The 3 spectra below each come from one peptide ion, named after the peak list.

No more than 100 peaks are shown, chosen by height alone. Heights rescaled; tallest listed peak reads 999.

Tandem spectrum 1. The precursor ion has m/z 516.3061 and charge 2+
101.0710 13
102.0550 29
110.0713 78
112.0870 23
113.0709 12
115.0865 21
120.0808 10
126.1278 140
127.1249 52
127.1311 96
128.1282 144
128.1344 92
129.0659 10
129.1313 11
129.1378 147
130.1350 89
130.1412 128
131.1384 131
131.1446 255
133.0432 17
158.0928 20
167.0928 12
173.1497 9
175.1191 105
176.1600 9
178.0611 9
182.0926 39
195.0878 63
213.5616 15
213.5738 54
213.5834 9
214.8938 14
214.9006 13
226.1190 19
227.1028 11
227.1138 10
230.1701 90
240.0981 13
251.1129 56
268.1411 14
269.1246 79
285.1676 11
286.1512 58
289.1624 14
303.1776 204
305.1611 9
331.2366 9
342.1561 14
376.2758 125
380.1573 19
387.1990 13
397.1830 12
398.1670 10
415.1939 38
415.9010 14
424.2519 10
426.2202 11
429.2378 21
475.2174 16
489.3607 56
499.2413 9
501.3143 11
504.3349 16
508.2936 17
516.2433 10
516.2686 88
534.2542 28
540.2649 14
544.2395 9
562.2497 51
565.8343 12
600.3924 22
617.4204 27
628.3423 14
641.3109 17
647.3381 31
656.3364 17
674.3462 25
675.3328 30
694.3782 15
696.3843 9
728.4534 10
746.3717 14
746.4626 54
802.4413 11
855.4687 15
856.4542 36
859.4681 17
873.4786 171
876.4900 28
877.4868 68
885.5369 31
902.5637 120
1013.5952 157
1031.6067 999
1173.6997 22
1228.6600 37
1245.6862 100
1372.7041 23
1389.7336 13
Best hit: ERDAALK[TMT6plex] - good, 85%
Mods: a TMT 6/10/11-plex tag on K7; Chemical formula: C41[13C]4H79N12[15N]O14; Share of listed intensity explained: 57%; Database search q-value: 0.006; Measured neutral mass: 1030.598 Da; Residues whose order the peaks leave open: D3-A5
Peak labels:
1031.6067 → precursor
131.1446 → tag reporter
129.1378 → tag reporter
128.1282 → tag reporter
126.1278 → tag reporter
131.1384 → tag reporter
130.1412 → tag reporter
376.2758 → y1
902.5637 → y6
127.1311 → tag reporter
128.1344 → tag reporter
230.1701 → whole tag
130.1350 → tag reporter
269.1246 → b2-17
286.1512 → b2
489.3607 → y2
746.4626 → y5
127.1249 → tag reporter
885.5369 → y6-17
102.0550 → a1
112.0870 → R-17 immonium
656.3364 → b6
268.1411 → b2-18
628.3423 → a6
129.1313 → tag reporter
728.4534 → y5-18

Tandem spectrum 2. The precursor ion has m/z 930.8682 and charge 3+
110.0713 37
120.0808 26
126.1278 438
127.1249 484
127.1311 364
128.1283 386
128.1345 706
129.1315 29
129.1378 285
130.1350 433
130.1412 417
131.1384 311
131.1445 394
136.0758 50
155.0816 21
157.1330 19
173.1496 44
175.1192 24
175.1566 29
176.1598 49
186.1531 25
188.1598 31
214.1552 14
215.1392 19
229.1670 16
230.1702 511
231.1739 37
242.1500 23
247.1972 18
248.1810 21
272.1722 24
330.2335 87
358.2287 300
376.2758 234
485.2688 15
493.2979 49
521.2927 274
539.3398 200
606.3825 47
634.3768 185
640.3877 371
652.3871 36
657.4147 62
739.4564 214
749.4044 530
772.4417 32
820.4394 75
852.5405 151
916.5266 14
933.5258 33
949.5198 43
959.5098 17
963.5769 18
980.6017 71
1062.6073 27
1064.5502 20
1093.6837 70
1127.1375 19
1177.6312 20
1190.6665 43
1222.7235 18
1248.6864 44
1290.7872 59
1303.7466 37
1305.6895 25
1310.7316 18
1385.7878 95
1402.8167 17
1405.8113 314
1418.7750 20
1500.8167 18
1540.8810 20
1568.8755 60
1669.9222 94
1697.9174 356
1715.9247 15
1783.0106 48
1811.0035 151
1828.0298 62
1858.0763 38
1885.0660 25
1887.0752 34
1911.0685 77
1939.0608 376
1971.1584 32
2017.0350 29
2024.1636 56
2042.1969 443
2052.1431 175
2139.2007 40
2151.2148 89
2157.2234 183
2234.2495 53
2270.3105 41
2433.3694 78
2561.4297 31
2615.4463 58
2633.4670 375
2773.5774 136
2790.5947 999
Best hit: [TMT6plex]-QYIN[Deamidated]AIK[TMT6plex]DYELQLVTYK[TMT6plex] - firm, 99%
Mods: a TMT 6/10/11-plex tag on the N-terminus, deamidation on N4, a TMT 6/10/11-plex tag on K7 and a TMT 6/10/11-plex tag on K17; Chemical formula: C122[13C]12H211N24[15N]3O36; Share of listed intensity explained: 88%; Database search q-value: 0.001; Measured neutral mass: 2789.583 Da; Residues whose order the peaks leave open: none
Peak labels:
2790.5947 → precursor
128.1345 → tag reporter
749.4044 → b4
230.1702 → whole tag
127.1249 → tag reporter
2042.1969 → y13
126.1278 → tag reporter
130.1350 → tag reporter
130.1412 → tag reporter
131.1445 → tag reporter
128.1283 → tag reporter
1939.0608 → b12
640.3877 → y3
127.1311 → tag reporter
1697.9174 → b10
1405.8113 → b8
131.1384 → tag reporter
358.2287 → b1
129.1378 → tag reporter
521.2927 → b2
376.2758 → y1
739.4564 → y4
539.3398 → y2
634.3768 → b3
2157.2234 → y14
2052.1431 → b13
852.5405 → y5
1811.0035 → b11
1385.7878 → y9
1669.9222 → a10
2151.2148 → b14
330.2335 → a1
2433.3694 → y16
1911.0685 → a12
820.4394 → b5
980.6017 → y6
1093.6837 → y7
657.4147 → int(N[Deamidated]AIK[TMT6plex])
1568.8755 → b9
1290.7872 → b7
2234.2495 → b15-18
136.0758 → Y immonium
493.2979 → a2
1783.0106 → a11
606.3825 → a3
2270.3105 → y15
2139.2007 → y14-18
1858.0763 → y11
231.1739 → whole tag 13C
933.5258 → b6
1971.1584 → y12
129.1315 → tag reporter
242.1500 → int(LQ)
1540.8810 → a9
1127.1375 → y15-17^2+
1500.8167 → y10
963.5769 → y6-17
1222.7235 → y8
214.1552 → int(LQ-28)

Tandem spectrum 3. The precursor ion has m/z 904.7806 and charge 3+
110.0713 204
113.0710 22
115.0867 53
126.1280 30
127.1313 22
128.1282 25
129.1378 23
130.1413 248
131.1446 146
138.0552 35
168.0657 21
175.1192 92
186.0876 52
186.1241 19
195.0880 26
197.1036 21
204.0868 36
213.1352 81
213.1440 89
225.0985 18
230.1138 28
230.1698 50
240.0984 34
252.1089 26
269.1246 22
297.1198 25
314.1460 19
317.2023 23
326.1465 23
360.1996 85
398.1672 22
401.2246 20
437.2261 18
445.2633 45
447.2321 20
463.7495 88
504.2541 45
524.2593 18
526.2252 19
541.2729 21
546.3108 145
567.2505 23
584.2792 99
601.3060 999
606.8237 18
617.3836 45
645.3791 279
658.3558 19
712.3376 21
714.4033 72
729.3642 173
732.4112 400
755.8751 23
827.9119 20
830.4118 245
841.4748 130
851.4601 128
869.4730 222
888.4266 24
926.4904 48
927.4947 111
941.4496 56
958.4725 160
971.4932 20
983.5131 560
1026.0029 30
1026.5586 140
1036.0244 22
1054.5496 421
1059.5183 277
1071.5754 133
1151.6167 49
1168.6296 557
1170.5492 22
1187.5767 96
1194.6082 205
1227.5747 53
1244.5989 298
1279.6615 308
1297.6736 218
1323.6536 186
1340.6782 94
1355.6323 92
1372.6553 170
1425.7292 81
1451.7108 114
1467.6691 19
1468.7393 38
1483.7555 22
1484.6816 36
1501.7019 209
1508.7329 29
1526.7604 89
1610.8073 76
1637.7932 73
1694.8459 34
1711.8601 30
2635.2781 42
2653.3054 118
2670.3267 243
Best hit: [TMT6plex]-SQTVSHGGAREQ[Deamidated]GQTQTQPGSGQR - good, 85%; alternatively [TMT6plex]-SQTVSHGGAREQGQTQTQPGSGQR picked at isotope +1 - speculative, 5%
Mods: a TMT 6/10/11-plex tag on the N-terminus and deamidation on Q12; Chemical formula: C105[13C]4H179N38[15N]O42; Share of listed intensity explained: 64%; Measured neutral mass: 2711.320 Da; Residues whose order the peaks leave open: R10-Q12, G22-Q23
Peak labels for the first candidate:
601.3060 → y6
983.5131 → b8
1054.5496 → b9
732.4112 → b5
1244.5989 → y12
645.3791 → b4
1059.5183 → y10
130.1413 → tag reporter
830.4118 → y8
869.4730 → b6
110.0713 → H immonium
729.3642 → y7
958.4725 → y9
131.1446 → tag reporter
546.3108 → b3
1026.5586 → a9
841.4748 → a6
851.4601 → b6-18
1451.7108 → b12-17
584.2792 → y6-17
1187.5767 → y11
1355.6323 → y13-18
175.1192 → y1
463.7495 → b7^2+
360.1996 → y3
714.4033 → b5-18
941.4496 → y9-17
1227.5747 → y12-17
186.0876 → int(GQ)
230.1698 → whole tag
926.4904 → b7
445.2633 → b2
617.3836 → a4
504.2541 → y5
1468.7393 → b12
1484.6816 → y14-18
126.1280 → tag reporter
1508.7329 → b13-17
230.1138 → int(QT)
195.0880 → int(HG)
252.1089 → int(HGG)
128.1282 → tag reporter
129.1378 → tag reporter
317.2023 → b1
127.1313 → tag reporter
1170.5492 → y11-17
197.1036 → int(SH-28)
712.3376 → y7-17
447.2321 → y4
225.0985 → int(SH)

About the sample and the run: Organism(s): Homo sapiens. The protein sample was treated with trypsin for digestion. Acquisition instrument: Q Exactive HF-X. Peaks come from MaxQuant's processed lists, in which most multiply charged fragments are given as 1+.